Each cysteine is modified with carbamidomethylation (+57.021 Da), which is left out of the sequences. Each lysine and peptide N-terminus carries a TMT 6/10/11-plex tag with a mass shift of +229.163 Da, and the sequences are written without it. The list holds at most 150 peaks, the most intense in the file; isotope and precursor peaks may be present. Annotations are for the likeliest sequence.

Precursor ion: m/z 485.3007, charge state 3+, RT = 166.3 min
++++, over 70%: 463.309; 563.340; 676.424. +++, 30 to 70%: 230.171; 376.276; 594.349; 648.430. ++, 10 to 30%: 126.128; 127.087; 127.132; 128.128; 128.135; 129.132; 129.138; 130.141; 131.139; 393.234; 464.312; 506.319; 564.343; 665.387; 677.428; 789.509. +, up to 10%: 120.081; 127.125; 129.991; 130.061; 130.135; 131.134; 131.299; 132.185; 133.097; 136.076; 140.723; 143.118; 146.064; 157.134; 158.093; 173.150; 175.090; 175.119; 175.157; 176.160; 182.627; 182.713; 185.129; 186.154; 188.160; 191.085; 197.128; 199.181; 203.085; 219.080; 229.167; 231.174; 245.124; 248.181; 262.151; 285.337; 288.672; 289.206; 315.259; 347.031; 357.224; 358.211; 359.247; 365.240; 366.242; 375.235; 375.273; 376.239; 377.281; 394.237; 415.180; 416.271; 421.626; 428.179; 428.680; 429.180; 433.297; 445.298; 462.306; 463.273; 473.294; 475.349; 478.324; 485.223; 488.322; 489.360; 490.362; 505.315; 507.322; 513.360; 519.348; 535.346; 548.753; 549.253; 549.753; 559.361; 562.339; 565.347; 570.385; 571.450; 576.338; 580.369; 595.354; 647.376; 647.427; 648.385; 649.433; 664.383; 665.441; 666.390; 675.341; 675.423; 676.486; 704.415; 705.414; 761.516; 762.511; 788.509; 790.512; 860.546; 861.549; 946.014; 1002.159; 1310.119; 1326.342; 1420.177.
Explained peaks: 376.276 y1; 463.309 y2; 594.349 y3; 665.387 y4; 393.234 b1; 506.319 b2; 563.340 b3; 676.424 b4; 789.509 b5; 860.546 b6; 359.247 y1-17; 445.298 y2-18; 576.338 y3-18; 288.672 y3-18^2+; 647.376 y4-18; 365.240 a1; 478.324 a2; 535.346 a3; 648.430 a4; 761.516 a5; 157.134 internal LA-28; 175.090 internal AM-28; 185.129 internal LA; 191.085 internal MS-28; 203.085 internal AM; 219.080 internal MS; 136.076 immonium Y; 230.171 tag ion; 126.128 reporter; 127.125 reporter; 127.132 reporter; 128.128 reporter; 128.135 reporter; 129.132 reporter; 129.138 reporter; 130.135 reporter; 130.141 reporter; 131.134 reporter; 131.139 reporter; 231.174 tag ion iso1; 366.242 a1 iso1; 377.281 y1 iso1; 394.237 b1 iso1; 464.312 y2 iso1; 507.322 b2 iso1; 564.343 b3 iso1; 565.347 b3 iso2; 595.354 y3 iso1; 648.385 y4-18 iso1; 649.433 a4 iso1; 666.390 y4 iso1; 677.428 b4 iso1; 790.512 b5 iso1; 861.549 b6 iso1
Peptide call: YLGLLAMSK
Chance of being right: 99%
Elemental formula: C62[13C]8H118N12[15N]2O16S | Monoisotopic mass: 1452.8780 Da | Error: +1.6 ppm | Share of listed intensity explained: 88% | Protein: AP-3 complex subunit delta-1 (AP3D1, O14617) | Residues: 321-329 | Species: Homo sapiens

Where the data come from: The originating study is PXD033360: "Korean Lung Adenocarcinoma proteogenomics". This one is from Homo sapiens. Conditions of this sample: material: lung tissue; clinical group: never-smoker lung adenocarcinoma without EGFR or ALK alteration; extract: tryptic peptides, high-pH reversed-phase fraction, global proteome; fraction: 10. The digest was prepared with trypsin. Fragmentation: HCD; instrument: Q Exactive.